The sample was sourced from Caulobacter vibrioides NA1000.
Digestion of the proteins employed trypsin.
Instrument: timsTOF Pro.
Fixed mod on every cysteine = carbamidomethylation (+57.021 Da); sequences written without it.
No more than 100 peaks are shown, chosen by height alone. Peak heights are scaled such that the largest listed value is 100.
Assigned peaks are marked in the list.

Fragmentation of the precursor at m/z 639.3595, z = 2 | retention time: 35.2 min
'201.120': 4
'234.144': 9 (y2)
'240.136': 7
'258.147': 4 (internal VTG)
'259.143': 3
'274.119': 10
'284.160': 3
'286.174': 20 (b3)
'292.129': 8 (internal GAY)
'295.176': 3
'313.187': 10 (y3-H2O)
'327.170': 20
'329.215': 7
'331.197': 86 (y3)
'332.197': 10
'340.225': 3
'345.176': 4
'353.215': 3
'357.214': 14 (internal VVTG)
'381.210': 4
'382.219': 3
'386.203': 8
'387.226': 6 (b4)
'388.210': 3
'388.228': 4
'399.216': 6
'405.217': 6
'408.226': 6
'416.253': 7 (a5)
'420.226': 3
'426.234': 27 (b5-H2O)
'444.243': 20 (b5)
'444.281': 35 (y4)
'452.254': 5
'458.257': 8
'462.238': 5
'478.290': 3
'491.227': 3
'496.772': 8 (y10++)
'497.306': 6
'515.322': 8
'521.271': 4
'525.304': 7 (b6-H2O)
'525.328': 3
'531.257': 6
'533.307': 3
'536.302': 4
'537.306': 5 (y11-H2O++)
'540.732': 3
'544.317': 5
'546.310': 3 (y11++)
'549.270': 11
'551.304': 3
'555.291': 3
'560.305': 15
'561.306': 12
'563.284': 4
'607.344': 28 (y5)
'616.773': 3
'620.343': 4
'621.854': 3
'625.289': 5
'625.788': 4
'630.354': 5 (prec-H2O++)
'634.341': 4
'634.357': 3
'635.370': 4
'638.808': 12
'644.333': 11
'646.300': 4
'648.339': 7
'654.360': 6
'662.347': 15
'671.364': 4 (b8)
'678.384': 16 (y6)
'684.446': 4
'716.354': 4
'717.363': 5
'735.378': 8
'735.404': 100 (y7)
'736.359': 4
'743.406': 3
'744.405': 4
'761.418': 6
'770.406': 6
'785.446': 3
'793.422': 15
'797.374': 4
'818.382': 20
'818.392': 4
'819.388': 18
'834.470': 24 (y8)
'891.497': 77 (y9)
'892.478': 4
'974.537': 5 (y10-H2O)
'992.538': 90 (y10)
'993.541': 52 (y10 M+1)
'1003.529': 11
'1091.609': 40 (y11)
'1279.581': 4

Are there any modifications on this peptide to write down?
No modification to report.

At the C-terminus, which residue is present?
Lysine (K).

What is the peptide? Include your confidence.
SVVTGVGAYLPSK (high)

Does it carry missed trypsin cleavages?
No missed sites.

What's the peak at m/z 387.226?
The peak at m/z 387.226 belongs to b4, i.e. the first 4 residues (SVVT), charge 1+.